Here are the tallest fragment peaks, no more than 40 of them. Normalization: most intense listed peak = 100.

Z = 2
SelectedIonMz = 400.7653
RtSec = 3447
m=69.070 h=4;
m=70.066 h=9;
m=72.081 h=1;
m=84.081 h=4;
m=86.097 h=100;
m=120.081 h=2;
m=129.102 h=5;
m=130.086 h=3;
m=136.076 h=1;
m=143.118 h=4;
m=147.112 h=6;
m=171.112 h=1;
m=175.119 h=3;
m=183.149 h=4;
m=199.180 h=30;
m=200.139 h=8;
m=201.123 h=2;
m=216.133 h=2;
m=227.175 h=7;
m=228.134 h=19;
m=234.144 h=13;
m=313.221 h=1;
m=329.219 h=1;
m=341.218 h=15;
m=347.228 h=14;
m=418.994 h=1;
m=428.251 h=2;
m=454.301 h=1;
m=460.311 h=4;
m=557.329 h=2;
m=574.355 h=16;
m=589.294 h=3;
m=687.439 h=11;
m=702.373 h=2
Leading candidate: ILNILSK
Match confidence: high, 99%
PTMs: none; Molecular formula: C37H69N9O10; Monoisotopic mass: 799.5167 Da; Source protein: Transcriptional regulator, AsnC Family (asnC, D8DZT6); Neutral mass: 799.516 Da; Stretches of unproven order: none
Labelled peaks:
y1	147.112
y2	234.144
y3	347.228
y4	460.311
y5	574.355
y6	687.439
b2	227.175
b3	341.218
b4	454.301
y1-18	129.102
y1-17	130.086
y2-18	216.133
y3-18	329.219
y5-17	557.329
a2	199.180
a3	313.221
LN-28 internal	200.139
LS internal	201.123
LN internal	228.134
NILS internal	428.251
K-17 immonium	84.081
L/I immonium	86.097

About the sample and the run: Source organism: Segatella baroniae B14. Sample details: strain: B14; material: cells; medium: M2-B. Digestion protease: trypsin. MS instrument: Q Exactive HF | fragmentation: HCD.